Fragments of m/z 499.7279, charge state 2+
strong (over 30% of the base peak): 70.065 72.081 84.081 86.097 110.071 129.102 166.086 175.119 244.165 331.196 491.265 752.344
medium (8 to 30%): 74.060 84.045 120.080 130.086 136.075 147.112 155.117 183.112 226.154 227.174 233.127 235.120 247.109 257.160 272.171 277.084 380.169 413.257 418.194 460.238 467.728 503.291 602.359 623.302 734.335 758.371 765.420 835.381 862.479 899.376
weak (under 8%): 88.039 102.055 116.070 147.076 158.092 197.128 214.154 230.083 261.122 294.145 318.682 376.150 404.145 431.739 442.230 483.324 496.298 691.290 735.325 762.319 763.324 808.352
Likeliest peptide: VM[Oxidation]EYESPK (99%)
Modifications: oxidation on M2; Elemental formula: C43H67N9O16S; Intensity explained: 52%; Cleavages seen: 7 of 7; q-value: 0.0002; Neutral mass: 997.441 Da; Order not fixed by the main ion series: none
Marked peaks: 147.112 = y1; 244.165 = y2; 331.196 = y3; 460.238 = y4; 623.302 = y5; 752.344 = y6; 899.376 = y7; 247.109 = b2; 376.150 = b3; 129.102 = y1-H2O; 130.086 = y1-NH3; 226.154 = y2-H2O; 442.230 = y4-H2O; 734.335 = y6-H2O; 835.381 = y7-CH4SO; 183.112 = b2-CH4SO; 691.290 = b6-CH4SO; 467.728 = precursor-CH4SO++; 70.065 = immonium P; 72.081 = immonium V; 84.045 = immonium E-H2O; 84.081 = immonium K-NH3; 102.055 = immonium E; 136.075 = immonium Y
Looks chimeric with: HPYVAAVSR, 2+, precursor 500.27. Ions: 175.119 = y1; 235.120 = b2; 503.291 = y5; 602.359 = y6; 765.420 = y7; 862.479 = y8

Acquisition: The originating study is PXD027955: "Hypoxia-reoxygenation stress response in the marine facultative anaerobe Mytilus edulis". The sample was sourced from Mytilus edulis. Sample details: material: digestive gland mitochondria; extract: phosphoprotein enrichment; treatment: normoxic control. Enzymatic digestion was performed using trypsin. The data come from Q Exactive.